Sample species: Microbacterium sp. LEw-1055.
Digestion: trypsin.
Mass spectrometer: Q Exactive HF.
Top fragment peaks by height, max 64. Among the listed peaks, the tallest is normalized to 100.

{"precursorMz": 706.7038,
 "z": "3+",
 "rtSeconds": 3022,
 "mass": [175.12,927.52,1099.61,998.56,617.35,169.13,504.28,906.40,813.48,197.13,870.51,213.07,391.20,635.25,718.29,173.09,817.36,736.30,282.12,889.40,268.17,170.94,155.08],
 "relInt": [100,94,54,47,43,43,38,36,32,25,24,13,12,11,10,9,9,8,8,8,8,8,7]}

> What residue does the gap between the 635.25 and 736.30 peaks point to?
The interval measures 101.05 and matches threonine (T), residue mass 101.05.

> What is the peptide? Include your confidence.
GSHSEHTVAITAGGPVILTDR
Assignment confidence: 99%

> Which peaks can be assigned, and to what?
175.12 [y1 +R], 391.20 [y3 +TD], 504.28 [y4 +L], 617.35 [y5 +I], 813.48 [y7 +PV], 870.51 [y8 +G], 927.52 [y9 +G], 998.56 [y10 +A], 1099.61 [y11 +T], 282.12 [b3 +GSH], 635.25 [b6 +SEH], 736.30 [b7 +T], 906.40 [b9 +VA], 718.29 [b7-H2O], 817.36 [b8-H2O], 155.08 [internal GP], 169.13 [internal PV-CO], 173.09 [internal TA], 197.13 [internal PV]

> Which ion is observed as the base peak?
At m/z 175.12: y1, corresponding to the last residue (R), charge 1+.

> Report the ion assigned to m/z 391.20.
m/z 391.20 is assigned as y3, that is, the last 3 residues (TDR), charge 1+.

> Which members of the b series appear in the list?
b3, b6, b7 and b9.

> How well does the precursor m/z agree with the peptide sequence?
Error in ppm: +1.4 (calculated m/z 706.7028).